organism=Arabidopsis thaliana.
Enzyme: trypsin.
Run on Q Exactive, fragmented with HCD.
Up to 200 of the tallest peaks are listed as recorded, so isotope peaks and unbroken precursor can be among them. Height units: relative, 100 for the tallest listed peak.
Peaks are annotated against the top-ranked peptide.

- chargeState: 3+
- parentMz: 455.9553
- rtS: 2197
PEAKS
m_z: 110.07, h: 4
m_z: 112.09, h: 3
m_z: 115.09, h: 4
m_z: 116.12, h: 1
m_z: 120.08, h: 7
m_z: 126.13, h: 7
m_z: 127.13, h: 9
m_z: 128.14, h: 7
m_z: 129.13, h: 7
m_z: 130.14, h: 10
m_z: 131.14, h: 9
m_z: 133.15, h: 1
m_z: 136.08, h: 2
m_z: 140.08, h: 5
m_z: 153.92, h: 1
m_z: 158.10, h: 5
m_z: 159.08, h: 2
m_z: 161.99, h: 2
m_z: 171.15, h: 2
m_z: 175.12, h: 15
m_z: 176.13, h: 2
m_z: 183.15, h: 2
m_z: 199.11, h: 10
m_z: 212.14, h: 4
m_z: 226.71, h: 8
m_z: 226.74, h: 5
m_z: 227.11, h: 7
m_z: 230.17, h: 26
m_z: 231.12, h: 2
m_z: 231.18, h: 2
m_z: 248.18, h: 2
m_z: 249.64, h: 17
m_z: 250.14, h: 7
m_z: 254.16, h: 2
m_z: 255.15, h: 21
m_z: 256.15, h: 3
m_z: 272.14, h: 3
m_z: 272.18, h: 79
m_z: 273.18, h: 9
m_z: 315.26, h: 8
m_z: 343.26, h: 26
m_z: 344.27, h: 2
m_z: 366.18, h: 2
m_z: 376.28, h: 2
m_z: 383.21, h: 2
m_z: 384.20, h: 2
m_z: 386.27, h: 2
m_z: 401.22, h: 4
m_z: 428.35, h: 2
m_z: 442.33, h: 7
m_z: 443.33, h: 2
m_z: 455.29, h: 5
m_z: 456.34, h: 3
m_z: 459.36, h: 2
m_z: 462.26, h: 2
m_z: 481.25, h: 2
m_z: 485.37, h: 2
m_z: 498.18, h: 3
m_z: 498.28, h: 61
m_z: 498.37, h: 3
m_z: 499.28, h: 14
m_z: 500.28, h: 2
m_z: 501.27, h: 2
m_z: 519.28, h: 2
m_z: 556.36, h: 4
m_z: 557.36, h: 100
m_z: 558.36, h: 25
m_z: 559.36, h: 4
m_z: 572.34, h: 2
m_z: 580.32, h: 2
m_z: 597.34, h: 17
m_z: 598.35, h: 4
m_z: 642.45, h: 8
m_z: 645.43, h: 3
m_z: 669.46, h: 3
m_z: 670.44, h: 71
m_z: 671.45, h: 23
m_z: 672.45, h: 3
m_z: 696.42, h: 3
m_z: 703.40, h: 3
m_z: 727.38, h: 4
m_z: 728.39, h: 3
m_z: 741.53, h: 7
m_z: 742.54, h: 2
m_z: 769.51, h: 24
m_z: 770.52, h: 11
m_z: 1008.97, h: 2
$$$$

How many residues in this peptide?
10 residues long.

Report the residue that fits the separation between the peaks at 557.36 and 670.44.
Peak-to-peak difference 113.08; matches leucine or isoleucine (L/I), residue mass 113.08.

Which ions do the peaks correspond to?
| m/z | ion |
|---|---|
| 175.12 | y(1) |
| 272.18 | y(2) |
| 401.22 | y(3) |
| 498.28 | y(4) |
| 249.64 | y(4)(2+) |
| 597.34 | y(5) |
| 696.42 | y(6) |
| 343.26 | b(1) |
| 442.33 | b(2) |
| 557.36 | b(3) |
| 670.44 | b(4) |
| 769.51 | b(5) |
| 158.10 | y(1)-17 |
| 254.16 | y(2)-18 |
| 255.15 | y(2)-17 |
| 383.21 | y(3)-18 |
| 384.20 | y(3)-17 |
| 481.25 | y(4)-17 |
| 580.32 | y(5)-17 |
| 315.26 | a(1) |
| 642.45 | a(4) |
| 741.53 | a(5) |
| 199.11 | int(PE-28) |
| 227.11 | int(PE) |
| 112.09 | immonium R-17 |
| 230.17 | cleaved tag |
| 126.13 | reporter |
| 127.13 | reporter |
| 128.14 | reporter |
| 129.13 | reporter |
| 130.14 | reporter |
| 131.14 | reporter |
| 176.13 | y(1) iso1 |
| 231.18 | cleaved tag iso1 |
| 250.14 | y(4)(2+) iso1 |
| 256.15 | y(2)-17 iso1 |
| 273.18 | y(2) iso1 |
| 344.27 | b(1) iso1 |
| 443.33 | b(2) iso1 |
| 499.28 | y(4) iso1 |
| 500.28 | y(4) iso2 |
| 558.36 | b(3) iso1 |
| 559.36 | b(3) iso2 |
| 598.35 | y(5) iso1 |
| 671.45 | b(4) iso1 |
| 672.45 | b(4) iso2 |
| 742.54 | a(5) iso1 |
| 770.52 | b(5) iso1 |

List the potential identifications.
(+229.16)-LVDLVVPEPR
Certainty: 99%
Could also be: none close

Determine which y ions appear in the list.
y1, y2, y3, y4, y5 and y6.

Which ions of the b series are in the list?
b1, b2, b3, b4 and b5.